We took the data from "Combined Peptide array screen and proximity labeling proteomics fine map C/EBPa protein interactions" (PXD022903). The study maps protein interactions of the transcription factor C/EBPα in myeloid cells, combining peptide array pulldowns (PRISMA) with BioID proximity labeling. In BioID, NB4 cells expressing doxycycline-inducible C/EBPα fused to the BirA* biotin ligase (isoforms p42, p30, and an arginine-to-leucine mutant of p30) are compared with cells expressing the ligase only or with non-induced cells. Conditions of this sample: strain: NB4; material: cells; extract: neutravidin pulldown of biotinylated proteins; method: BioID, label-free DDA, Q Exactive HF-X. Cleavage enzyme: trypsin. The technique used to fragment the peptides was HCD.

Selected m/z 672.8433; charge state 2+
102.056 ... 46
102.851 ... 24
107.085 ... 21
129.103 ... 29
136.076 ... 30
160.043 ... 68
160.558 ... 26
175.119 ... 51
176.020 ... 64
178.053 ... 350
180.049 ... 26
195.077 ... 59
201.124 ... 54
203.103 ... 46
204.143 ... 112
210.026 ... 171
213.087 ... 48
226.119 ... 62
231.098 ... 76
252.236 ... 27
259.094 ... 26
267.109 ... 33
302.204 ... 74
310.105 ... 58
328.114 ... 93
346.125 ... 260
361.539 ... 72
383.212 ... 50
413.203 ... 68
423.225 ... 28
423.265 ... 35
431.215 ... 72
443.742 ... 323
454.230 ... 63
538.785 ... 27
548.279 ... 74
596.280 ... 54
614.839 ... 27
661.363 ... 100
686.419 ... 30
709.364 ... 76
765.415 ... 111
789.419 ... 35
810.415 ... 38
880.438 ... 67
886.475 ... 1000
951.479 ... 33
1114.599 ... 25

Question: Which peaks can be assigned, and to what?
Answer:
102.056  a1
175.119  y1
201.124  internal LS
203.103  a2
213.087  b2-H2O
226.119  internal PQ
231.098  b2
328.114  b3-H2O
346.125  b3
443.742  y8++
454.230  internal DIPQ
548.279  y5
661.363  y6
789.419  y7
886.475  y8

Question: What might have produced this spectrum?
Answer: ETDIPQLSQASR
Est. probability: 99%